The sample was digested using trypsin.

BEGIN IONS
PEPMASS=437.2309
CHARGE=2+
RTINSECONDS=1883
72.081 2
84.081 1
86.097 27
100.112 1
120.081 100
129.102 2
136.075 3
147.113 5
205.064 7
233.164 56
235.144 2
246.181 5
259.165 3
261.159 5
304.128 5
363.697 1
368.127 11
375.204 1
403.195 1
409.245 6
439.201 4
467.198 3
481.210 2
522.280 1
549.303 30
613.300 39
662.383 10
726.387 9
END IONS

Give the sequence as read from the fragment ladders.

The uncharged mass of the precursor at m/z 437.2309 (2+) is 872.447 Da.

Take water plus a proton (19.018) as the start and read the y series from the C-terminus:
y1 147.113: +128.095 = K
y2 246.181: +99.068 = V
y3 409.245: +163.064 = Y
y5 613.300: +204.055 = possibly G + M(+15.99)
y6 726.387: +113.087 = L/I
MH+ - last y ion: 147.07 = F

These singly charged ions give only part of the sequence: FL[204.055 Da]YVK. Any L could be I.

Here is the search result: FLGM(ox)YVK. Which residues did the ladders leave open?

- GM(ox): calculated 204.057, observed 204.055
The peptide's calculated mass is 872.447 Da.

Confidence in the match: firm, 99%
Ion assignments: 147.11 y_1, 246.18 y_2, 409.25 y_3, 613.30 y_5, 726.39 y_6, 363.70 y_6²⁺, 261.16 b_2, 129.10 y_1-H2O, 549.30 y_5-CH4SO, 662.38 y_6-CH4SO, 233.16 a_2, 205.06 int. GM(ox), 368.13 int. GM(ox)Y, 467.20 int. GM(ox)YV, 481.21 int. LGM(ox)Y, 72.08 immonium V, 84.08 immonium K-NH3, 86.10 immonium L/I, 120.08 immonium F, 136.08 immonium Y